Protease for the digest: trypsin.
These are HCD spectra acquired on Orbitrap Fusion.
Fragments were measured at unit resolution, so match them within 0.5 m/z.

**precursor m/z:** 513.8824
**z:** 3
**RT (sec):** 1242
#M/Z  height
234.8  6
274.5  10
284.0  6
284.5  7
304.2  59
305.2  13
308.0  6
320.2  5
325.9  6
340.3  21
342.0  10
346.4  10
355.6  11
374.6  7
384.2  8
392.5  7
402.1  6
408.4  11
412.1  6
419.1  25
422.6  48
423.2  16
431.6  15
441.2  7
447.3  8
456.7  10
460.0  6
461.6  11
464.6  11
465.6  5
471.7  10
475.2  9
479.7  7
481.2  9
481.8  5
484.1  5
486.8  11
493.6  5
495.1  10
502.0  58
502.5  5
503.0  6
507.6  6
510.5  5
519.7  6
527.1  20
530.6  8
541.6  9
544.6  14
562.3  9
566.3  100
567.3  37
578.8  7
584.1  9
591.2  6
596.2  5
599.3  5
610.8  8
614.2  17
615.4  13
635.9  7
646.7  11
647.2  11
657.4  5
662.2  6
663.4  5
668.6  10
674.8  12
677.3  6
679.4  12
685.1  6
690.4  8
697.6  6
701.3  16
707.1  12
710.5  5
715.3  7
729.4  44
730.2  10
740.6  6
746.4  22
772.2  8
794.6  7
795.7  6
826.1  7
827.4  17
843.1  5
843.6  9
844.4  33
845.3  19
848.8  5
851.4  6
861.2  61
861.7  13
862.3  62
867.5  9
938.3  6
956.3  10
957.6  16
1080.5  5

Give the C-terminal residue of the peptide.
R, arginine.

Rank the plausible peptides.
QSRGDSDDIM[Oxidation]DER
Chance of being right: 0.98
Close rivals: nothing close

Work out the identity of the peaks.
304.2 [y2], 340.3 [y5^2], 419.1 [y3], 431.6 [b8^2], 566.3 [y4], 567.3 [y4 M+1], 679.4 [y5], 746.4 [b7], 861.2 [b8]

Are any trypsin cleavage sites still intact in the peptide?
1 left uncut: after R3.

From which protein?
Transducin/WD40 repeat-like superfamily protein (TWD40-2, F4KIH8), residues 828 to 840 (not unique: other genes encoding it, 6).

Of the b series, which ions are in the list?
b7 and b8.